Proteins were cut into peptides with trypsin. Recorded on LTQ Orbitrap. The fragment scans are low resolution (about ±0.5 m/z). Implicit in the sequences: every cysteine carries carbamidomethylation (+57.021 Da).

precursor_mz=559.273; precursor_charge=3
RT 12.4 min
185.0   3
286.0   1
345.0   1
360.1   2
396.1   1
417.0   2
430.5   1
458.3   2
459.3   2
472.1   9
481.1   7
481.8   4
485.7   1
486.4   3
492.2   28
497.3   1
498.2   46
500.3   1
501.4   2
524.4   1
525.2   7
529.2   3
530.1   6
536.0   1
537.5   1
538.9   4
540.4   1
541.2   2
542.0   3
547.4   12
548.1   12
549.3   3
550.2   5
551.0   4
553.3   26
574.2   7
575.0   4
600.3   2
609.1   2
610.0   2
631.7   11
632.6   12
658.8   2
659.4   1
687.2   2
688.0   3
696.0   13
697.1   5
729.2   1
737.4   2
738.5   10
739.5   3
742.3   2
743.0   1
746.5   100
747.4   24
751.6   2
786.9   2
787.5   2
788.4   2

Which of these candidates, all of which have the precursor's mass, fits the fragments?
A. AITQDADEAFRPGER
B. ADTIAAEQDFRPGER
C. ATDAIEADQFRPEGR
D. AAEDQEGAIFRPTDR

The answer is A. Compare the matched b and y ions: 16 for A, 6 for B, 7 for C and 2 for D.

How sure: very strong
Ion assignments: y7^2 417.0; y9^2 538.9; y10^2 574.2; y11^2 631.7; y12^2 696.0; y13^2 746.5; y13^3 498.2; b2 185.0; b5 529.2; b6 600.3; y13-H2O^3 or y13-NH3^3 492.2; precursor-H2O^3 553.3